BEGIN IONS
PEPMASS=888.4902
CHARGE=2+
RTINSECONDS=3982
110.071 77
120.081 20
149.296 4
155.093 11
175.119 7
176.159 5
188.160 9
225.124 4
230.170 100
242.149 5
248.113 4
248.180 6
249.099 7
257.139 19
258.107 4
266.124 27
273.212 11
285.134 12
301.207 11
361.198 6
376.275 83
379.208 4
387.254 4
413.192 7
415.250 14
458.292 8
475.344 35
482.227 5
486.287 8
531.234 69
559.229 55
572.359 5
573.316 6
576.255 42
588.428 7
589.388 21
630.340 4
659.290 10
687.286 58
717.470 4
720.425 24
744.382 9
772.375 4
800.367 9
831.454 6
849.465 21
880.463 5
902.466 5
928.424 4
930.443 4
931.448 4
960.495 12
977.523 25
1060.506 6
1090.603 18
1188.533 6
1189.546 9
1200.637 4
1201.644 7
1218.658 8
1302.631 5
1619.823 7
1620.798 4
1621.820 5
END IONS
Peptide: (+229.16)-ANASGNWEELVK(+229.16) (very high, 99%)
Mods: a TMT 6/10/11-plex tag on the N-terminus and a TMT 6/10/11-plex tag on K12; Calculated mass: 1774.9619 Da; Error: +2.2 ppm; Share of listed intensity explained: 30%; Bonds covered: 10 of 11; Neutral mass: 1774.966 Da; Specificity: one end was not made by the enzyme; Order not fixed by the main ion series: W7-E8
Matched peaks:
230.170	intact tag
273.212	a_1
301.207	b_1
376.275	y_1
387.254	a_2
415.250	b_2
458.292	a_3
475.344	y_2
486.287	b_3
573.316	b_4
588.428	y_3
630.340	b_5
717.470	y_4
744.382	b_6

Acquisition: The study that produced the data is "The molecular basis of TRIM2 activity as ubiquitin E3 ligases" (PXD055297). Organisms in this study: Homo sapiens and Mus musculus. Sample conditions: method: TMT isobaric labelling, high pH reversed-phase fractionation, nanoLC-MS/MS DDA; fraction: fraction 11. Proteins were cut into peptides with trypsin. The fragmentation method was HCD.